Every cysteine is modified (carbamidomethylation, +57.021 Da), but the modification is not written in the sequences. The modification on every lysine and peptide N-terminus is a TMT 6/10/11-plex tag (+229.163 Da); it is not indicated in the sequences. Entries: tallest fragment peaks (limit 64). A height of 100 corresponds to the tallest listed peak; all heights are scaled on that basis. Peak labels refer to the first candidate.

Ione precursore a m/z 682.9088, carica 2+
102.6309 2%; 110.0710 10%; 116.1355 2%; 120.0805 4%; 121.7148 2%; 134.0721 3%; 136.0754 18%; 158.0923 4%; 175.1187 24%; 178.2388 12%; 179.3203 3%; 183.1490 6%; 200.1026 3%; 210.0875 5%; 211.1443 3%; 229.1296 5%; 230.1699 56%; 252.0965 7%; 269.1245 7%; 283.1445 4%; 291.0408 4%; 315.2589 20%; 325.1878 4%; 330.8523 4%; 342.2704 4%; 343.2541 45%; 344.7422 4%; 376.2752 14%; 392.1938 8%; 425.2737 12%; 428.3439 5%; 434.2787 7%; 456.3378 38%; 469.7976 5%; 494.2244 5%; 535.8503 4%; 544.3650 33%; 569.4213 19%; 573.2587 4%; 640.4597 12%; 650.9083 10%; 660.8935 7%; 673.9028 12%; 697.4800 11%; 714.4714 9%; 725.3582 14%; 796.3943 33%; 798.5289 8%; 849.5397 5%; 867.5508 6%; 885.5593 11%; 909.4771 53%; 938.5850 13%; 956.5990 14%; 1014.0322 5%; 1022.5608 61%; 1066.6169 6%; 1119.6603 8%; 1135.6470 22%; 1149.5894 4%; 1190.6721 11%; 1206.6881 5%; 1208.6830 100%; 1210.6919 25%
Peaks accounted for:
- imm. Y, 136.0754
- y1-NH3, 158.0923
- y1, 175.1187
- y2-NH3, 229.1296
- cleaved tag, 230.1699
- a1, 315.2589
- b1, 343.2541
- y3-NH3, 392.1938
- a2, 428.3439
- b2, 456.3378
- b3, 569.4213
- b4, 640.4597
- precursor-H2O++, 673.9028
- b5, 697.4800
- y7, 725.3582
- y8, 796.3943
- b6, 798.5289
- b7-H2O, 867.5508
- b7, 885.5593
- y9, 909.4771
- b8-H2O, 938.5850
- b8, 956.5990
- y10, 1022.5608
- b9, 1119.6603
Match: LIIAGTSAYAR
Est. probability: 0.99
Modified residues: only the fixed ones
Chemical formula: C59[13C]4H106N15[15N]O17
Intensity explained: 56%
Neutral mass: 1363.803 Da

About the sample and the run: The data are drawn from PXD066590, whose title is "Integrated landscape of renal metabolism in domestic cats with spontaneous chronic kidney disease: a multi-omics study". The sample is from Felis catus. The sample: material: kidney medulla. Protease: trypsin. These spectra were measured on Orbitrap Fusion Lumos.